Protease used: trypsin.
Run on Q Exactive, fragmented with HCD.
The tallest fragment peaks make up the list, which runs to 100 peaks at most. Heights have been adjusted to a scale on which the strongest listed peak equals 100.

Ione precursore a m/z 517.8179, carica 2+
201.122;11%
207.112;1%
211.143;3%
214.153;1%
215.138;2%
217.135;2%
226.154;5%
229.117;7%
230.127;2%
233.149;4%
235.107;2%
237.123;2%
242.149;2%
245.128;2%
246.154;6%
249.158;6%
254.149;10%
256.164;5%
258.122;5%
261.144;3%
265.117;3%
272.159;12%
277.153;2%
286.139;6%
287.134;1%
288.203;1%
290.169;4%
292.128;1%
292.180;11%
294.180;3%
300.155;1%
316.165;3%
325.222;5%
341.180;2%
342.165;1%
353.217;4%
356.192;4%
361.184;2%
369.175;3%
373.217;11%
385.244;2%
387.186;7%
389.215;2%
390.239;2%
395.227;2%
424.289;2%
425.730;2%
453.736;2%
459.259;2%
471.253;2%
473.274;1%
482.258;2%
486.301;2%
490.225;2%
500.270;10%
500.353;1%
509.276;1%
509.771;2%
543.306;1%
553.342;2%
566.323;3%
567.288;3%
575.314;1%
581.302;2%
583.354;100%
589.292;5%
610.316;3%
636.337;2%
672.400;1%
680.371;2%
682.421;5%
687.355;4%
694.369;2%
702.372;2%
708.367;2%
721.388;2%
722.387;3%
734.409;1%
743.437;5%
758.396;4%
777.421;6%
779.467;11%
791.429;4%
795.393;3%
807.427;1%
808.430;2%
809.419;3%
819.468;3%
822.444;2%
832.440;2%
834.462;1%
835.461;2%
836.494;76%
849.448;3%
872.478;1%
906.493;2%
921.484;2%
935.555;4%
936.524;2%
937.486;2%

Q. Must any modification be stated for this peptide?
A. None to report.

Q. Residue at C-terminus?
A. Arginine (R).

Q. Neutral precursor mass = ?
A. It comes to 1033.621 Da, via (m/z − 1.00728) × 2.

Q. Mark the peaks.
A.
* 373.217 = y3
* 486.301 = y4
* 583.354 = y5
* 292.180 = y5++
* 682.421 = y6
* 779.467 = y7
* 390.239 = y7++
* 836.494 = y8
* 935.555 = y9
* 256.164 = b3
* 353.217 = b4
* 356.192 = y3-NH3
* 566.323 = y5-NH3
* 819.468 = y8-NH3
* 325.222 = a4
* 211.143 = int. PL
* 254.149 = int. VGP
* 294.180 = int. PVP

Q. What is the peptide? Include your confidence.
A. VVGPVPLPTR (99%)

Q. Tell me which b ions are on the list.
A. b3 and b4.

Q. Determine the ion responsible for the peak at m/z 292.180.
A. What appears at m/z 292.180 is y5++, namely the last 5 residues (PLPTR), charge 2+.

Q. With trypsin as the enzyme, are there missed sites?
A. No.

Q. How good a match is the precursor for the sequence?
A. Using the theoretical m/z of 517.8215, one obtains an error of -6.9 ppm.